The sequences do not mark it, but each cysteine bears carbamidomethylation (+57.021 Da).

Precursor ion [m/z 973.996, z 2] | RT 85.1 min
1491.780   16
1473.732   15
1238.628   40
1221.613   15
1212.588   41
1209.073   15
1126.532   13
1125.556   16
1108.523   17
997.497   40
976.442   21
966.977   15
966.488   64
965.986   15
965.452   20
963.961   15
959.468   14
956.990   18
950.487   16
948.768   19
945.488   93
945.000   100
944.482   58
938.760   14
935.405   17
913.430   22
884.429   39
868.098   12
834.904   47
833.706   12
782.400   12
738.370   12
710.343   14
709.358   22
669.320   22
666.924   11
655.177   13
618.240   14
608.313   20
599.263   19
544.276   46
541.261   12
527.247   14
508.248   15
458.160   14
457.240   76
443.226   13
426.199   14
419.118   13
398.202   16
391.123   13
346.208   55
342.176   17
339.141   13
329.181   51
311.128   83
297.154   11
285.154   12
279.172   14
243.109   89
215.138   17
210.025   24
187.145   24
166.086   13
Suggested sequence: TLNQPDSQLQLTTGNGLF
Match confidence: 99%
Alternative assignments: nothing close
PTMs: none
Elemental formula: C84H135N23O30
Intensity explained: 27%
Backbone bonds with an ion: 10 of 17
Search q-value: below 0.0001
From protein: Alpha-1-antitrypsin (SERPINA1, P01009)
Termini: one end was not made by the enzyme
Stretches of unproven order: T1-L2, P5-D6, S7-L9, T13-G16
Explained peaks: [(166.086, "y1"), (187.145, "a2"), (215.138, "b2"), (279.172, "y2"), (285.154, "NGL internal"), (329.181, "b3"), (342.176, "GNGL internal"), (457.240, "b4"), (541.261, "PDSQL internal"), (608.313, "y6"), (669.320, "b6"), (709.358, "y7"), (950.487, "y9"), (997.497, "b9"), (1108.523, "b10-NH3"), (1125.556, "b10"), (1221.613, "b11-NH3"), (1238.628, "b11"), (1473.732, "y14-NH3")]

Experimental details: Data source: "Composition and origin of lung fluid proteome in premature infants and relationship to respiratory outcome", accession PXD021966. Species of origin: Homo sapiens. The sample: material: tracheal aspirate; clinical group: intubated premature infant with lung injury. Proteins were subjected to digestion with trypsin. Acquisition details: instrument Q Exactive, fragmentation HCD.